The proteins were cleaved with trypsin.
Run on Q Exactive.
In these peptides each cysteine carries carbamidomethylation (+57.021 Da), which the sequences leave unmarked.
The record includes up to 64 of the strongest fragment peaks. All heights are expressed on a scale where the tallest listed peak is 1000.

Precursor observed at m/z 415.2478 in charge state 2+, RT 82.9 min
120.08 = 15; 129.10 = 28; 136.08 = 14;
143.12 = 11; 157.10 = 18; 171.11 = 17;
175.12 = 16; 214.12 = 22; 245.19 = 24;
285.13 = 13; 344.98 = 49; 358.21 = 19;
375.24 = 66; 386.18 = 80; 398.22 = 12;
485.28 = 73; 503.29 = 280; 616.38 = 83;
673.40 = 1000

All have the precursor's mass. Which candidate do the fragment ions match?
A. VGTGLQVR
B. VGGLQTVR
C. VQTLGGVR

B, i.e. VGGLQTVR.

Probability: 0.99
Assignments:
mz,ion
175.12,y1+
375.24,y3+
503.29,y4+
616.38,y5+
673.40,y6+
157.10,b2+
214.12,b3+
358.21,y3-NH3+
485.28,y4-H2O+
129.10,a2+
143.12,int. GL-CO
171.11,int. GL